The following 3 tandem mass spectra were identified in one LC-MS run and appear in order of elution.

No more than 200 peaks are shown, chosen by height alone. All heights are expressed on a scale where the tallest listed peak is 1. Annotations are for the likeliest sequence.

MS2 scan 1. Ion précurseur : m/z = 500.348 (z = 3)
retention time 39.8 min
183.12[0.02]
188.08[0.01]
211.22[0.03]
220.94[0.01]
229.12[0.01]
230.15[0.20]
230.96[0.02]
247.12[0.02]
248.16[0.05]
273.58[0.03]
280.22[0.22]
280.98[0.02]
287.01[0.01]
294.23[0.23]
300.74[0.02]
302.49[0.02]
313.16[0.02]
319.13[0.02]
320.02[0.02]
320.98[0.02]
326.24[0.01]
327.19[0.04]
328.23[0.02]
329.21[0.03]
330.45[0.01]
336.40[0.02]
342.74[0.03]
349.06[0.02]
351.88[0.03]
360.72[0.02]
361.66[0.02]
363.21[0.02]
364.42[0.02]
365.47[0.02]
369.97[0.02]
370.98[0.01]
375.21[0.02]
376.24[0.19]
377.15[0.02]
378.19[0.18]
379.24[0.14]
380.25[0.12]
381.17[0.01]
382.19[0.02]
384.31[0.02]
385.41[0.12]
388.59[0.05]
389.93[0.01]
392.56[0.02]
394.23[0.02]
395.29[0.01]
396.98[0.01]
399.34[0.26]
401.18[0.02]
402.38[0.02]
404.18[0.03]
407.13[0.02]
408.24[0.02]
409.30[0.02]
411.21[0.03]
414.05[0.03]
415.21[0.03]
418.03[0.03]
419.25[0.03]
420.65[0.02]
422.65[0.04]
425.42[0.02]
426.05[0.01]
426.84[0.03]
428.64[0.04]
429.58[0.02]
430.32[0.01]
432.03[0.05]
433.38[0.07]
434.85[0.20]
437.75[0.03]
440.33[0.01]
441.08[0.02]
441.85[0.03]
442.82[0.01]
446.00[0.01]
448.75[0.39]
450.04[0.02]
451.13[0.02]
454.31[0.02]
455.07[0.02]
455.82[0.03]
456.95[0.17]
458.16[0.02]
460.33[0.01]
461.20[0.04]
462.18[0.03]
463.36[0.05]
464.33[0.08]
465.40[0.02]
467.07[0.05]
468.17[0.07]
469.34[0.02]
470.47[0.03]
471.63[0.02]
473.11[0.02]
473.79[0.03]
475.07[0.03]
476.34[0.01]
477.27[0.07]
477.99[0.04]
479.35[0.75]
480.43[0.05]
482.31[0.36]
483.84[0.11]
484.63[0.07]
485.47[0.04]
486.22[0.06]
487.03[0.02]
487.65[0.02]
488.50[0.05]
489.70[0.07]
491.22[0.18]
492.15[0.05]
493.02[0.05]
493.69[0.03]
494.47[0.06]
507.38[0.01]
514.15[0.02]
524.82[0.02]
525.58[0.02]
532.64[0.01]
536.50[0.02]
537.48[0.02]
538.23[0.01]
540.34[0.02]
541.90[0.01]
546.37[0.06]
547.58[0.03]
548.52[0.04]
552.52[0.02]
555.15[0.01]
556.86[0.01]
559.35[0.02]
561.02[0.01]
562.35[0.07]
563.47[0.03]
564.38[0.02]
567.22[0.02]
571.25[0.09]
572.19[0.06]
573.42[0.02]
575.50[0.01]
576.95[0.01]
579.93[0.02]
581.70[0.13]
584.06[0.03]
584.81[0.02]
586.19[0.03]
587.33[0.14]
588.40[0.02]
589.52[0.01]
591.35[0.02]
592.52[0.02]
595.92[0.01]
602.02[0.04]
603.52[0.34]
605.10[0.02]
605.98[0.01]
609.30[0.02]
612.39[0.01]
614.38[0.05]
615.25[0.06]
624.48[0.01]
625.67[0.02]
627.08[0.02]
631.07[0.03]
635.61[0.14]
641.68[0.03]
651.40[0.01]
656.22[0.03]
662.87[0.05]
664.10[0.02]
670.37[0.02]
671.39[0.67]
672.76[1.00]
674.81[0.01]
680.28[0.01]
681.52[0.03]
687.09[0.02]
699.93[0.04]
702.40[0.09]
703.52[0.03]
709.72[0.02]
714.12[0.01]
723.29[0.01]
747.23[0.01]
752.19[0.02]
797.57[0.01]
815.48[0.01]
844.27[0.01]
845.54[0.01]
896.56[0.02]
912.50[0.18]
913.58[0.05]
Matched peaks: 376.24 (y(1)+), 546.37 (y(2)+), 603.52 (y(3)+), 702.40 (y(4)+), 912.50 (y(6)+), 456.95 (y(6)++), 587.33 (b(1)+), 294.23 (b(1)++), 399.34 (b(3)++), 448.75 (b(4)++), 559.35 (a(1)+), 377.15 (y(1)+ isotope), 588.40 (b(1)+ isotope), 703.52 (y(4)+ isotope), 913.58 (y(6)+ isotope)
Candidate: (+229.16)-K(+229.16)PLVGK(+42.01)K(+229.16)
Estimated probability: 99%
Could also be: none close
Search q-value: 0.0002
Stretches of unproven order: P2-L3

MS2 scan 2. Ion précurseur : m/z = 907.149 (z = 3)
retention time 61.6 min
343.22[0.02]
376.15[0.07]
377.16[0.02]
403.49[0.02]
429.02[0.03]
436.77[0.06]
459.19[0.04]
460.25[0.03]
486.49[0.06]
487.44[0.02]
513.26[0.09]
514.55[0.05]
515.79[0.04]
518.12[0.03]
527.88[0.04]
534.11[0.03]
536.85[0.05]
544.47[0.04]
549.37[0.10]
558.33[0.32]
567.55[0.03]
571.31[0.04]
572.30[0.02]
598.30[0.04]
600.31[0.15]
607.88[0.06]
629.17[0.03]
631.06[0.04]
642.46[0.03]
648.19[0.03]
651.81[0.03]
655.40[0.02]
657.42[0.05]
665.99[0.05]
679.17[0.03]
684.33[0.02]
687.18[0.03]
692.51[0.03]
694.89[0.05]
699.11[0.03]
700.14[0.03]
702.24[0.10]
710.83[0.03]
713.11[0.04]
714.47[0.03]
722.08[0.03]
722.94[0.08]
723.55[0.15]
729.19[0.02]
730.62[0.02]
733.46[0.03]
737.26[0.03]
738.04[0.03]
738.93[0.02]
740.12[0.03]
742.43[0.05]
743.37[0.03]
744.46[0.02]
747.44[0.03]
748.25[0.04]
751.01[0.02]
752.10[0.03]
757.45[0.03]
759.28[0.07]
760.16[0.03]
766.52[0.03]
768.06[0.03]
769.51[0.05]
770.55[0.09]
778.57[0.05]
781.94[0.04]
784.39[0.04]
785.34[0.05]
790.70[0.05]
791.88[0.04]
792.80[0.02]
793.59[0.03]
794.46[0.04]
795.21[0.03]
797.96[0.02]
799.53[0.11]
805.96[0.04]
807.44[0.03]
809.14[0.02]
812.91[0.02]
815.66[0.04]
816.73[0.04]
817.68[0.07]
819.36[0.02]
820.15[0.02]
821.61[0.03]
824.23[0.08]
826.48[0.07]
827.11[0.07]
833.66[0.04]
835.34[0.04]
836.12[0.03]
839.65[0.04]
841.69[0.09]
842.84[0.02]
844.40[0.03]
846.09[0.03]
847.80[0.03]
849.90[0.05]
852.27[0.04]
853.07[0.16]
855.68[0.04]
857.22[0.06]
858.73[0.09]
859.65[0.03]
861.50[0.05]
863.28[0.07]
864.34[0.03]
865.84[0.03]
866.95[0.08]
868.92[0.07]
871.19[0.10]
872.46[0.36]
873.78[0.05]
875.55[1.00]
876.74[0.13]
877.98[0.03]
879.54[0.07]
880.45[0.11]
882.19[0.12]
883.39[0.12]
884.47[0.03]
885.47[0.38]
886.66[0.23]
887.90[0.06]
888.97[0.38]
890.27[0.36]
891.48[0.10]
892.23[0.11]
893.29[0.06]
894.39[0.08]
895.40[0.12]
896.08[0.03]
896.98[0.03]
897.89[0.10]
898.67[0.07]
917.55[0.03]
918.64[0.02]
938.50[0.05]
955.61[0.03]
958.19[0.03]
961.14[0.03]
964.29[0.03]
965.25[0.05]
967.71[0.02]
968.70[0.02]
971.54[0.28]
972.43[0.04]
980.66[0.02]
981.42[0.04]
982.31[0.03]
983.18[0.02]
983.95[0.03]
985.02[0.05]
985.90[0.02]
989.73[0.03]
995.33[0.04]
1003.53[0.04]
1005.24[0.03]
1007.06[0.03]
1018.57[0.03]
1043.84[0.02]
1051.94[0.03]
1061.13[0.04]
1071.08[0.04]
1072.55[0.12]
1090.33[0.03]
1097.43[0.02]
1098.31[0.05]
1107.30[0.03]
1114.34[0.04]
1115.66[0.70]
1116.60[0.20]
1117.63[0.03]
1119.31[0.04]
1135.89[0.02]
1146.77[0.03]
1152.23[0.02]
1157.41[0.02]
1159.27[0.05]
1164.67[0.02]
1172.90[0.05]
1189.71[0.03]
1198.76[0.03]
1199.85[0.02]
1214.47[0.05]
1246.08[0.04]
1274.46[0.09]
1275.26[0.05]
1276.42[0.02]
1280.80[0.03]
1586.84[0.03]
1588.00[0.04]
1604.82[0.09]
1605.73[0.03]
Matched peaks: 513.26 (y(2)+), 600.31 (y(3)+), 770.55 (y(4)+), 917.55 (y(5)+), 1018.57 (y(6)+), 1115.66 (y(7)+), 558.33 (y(7)++), 723.55 (y(11)++), 702.24 (b(5)+), 759.28 (b(6)+), 872.46 (b(7)+), 971.54 (b(8)+), 1072.55 (b(9)+), 1604.82 (b(15)+), 760.16 (b(6)+ isotope), 972.43 (b(8)+ isotope), 1116.60 (y(7)+ isotope), 1605.73 (b(15)+ isotope)
Candidate: (+229.16)-GQESAGIVTSDGSSVPTFK(+42.01)SHK(+229.16)
Estimated probability: 99%
Could also be: none close
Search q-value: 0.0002
Stretches of unproven order: G1-A5, S10-D11, G12-V15, H21-K22

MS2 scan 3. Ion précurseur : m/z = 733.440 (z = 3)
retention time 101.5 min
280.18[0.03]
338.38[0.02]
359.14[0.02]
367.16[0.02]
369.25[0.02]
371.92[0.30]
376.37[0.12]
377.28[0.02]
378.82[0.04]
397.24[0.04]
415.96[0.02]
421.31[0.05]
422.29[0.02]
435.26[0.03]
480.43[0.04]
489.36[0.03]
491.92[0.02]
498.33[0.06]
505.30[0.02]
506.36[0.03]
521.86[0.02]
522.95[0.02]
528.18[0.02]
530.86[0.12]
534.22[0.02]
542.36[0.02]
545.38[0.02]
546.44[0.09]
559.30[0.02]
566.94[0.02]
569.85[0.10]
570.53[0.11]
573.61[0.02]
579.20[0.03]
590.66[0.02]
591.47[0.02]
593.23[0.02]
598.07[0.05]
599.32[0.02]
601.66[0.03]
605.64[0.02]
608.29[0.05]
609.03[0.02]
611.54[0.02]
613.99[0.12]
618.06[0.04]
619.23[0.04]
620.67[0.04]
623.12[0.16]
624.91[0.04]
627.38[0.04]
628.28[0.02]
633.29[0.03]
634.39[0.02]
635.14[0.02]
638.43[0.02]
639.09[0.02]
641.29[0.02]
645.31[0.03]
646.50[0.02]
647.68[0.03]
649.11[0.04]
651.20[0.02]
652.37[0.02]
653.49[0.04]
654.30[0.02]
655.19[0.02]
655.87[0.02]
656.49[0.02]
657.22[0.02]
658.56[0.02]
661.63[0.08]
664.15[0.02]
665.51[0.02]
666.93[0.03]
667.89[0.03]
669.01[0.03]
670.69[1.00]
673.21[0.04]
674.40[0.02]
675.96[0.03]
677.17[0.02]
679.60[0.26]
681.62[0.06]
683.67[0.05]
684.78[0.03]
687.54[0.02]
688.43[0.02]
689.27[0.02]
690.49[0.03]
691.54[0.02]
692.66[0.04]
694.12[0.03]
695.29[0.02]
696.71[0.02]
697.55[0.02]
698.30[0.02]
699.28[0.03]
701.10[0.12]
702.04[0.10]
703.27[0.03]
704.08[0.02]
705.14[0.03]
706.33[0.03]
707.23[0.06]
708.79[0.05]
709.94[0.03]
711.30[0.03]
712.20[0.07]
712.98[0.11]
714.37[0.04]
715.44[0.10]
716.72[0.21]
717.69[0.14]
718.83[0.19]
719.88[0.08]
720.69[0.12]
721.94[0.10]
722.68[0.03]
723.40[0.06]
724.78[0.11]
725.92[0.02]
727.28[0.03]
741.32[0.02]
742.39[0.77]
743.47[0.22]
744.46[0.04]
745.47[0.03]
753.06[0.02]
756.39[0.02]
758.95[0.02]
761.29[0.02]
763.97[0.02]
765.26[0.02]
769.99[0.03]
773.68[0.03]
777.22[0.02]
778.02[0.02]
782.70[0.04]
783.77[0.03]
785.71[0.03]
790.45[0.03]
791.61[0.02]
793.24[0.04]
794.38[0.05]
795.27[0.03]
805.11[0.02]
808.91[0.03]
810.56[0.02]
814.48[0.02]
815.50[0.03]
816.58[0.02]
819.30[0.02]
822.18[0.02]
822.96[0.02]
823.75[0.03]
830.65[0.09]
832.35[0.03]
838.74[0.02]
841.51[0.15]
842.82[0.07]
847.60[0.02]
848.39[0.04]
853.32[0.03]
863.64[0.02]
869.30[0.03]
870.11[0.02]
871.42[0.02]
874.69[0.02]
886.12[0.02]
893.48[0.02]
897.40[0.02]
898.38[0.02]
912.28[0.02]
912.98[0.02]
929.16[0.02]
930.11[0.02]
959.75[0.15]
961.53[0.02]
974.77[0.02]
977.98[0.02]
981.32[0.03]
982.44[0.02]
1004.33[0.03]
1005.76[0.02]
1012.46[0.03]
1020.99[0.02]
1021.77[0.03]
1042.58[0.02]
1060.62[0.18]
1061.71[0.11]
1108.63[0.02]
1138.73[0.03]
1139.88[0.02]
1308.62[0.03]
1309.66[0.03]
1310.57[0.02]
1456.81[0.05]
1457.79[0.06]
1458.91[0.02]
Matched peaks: 376.37 (y(1)+), 546.44 (y(2)+), 742.39 (y(4)+), 371.92 (y(4)++), 841.51 (y(5)+), 1138.73 (y(8)+), 830.65 (b(6)+), 959.75 (b(7)+), 1060.62 (b(8)+), 530.86 (b(8)++), 623.12 (b(10)++), 679.60 (b(11)++), 1456.81 (b(12)+), 613.99 (b(10)-H2O++), 670.69 (b(11)-H2O++), 377.28 (y(1)+ isotope), 743.47 (y(4)+ isotope), 1061.71 (b(8)+ isotope), 1139.88 (y(8)+ isotope), 1457.79 (b(12)+ isotope)
Candidate: (+229.16)-STGLELETPSLVPVK(+42.01)K(+229.16)
Estimated probability: 99%
Could also be: none close
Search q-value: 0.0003
Stretches of unproven order: S1-L6, P9-S10, P13-V14

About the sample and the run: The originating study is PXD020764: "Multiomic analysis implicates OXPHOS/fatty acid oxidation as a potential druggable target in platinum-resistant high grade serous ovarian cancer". The origin of the sample is Homo sapiens. Cell lysates digested, acetyl-lysine peptides enriched with an antibody, TMT-10plex labelled with a pooled bridge channel, analysed by LC-MS/MS on an Orbitrap Fusion. Digest: trypsin. Data were collected with CID fragmentation on Orbitrap Fusion. Fragment masses are of low resolution, good to about 0.5 m/z.